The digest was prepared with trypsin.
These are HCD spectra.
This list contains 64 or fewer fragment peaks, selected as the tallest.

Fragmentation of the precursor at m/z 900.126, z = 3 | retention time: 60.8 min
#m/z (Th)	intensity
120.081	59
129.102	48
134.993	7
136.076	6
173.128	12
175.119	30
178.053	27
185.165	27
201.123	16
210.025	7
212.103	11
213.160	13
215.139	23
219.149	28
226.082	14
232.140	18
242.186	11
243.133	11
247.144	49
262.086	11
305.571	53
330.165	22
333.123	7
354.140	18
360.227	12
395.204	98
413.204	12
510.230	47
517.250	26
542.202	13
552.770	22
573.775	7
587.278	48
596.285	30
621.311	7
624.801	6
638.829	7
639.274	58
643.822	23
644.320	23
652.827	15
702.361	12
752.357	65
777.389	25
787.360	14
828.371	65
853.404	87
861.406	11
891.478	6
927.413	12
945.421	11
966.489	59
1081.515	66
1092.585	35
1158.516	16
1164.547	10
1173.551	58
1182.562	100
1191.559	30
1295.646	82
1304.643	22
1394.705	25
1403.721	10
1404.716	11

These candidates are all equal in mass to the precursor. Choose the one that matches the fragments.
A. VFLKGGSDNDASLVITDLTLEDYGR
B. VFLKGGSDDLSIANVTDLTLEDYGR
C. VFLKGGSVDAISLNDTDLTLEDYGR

A, i.e. VFLKGGSDNDASLVITDLTLEDYGR.

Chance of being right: 0.99
Peak identities:
120.081 imm. F
136.076 imm. Y
173.128 SL-28 internal
175.119 y1
185.165 LV-28 internal
201.123 SL internal
213.160 LV internal
215.139 IT internal
219.149 a2
232.140 y2
242.186 LK internal
243.133 LE internal
247.144 b2
330.165 ITD internal
360.227 b3
395.204 y3
510.230 y4
517.250 b10(2+)
552.770 b11(2+)
587.278 b12-18(2+)
596.285 b12(2+)
639.274 y5
643.822 b13-18(2+)
644.320 b13-18(2+) iso1
652.827 b13(2+)
702.361 b14(2+)
752.357 y6
853.404 y7
966.489 y8
1081.515 y9
1164.547 y10-18
1173.551 b12-18
1182.562 y10
1191.559 b12
1295.646 y11
1304.643 b13
1394.705 y12
1403.721 b14
1404.716 b14 iso1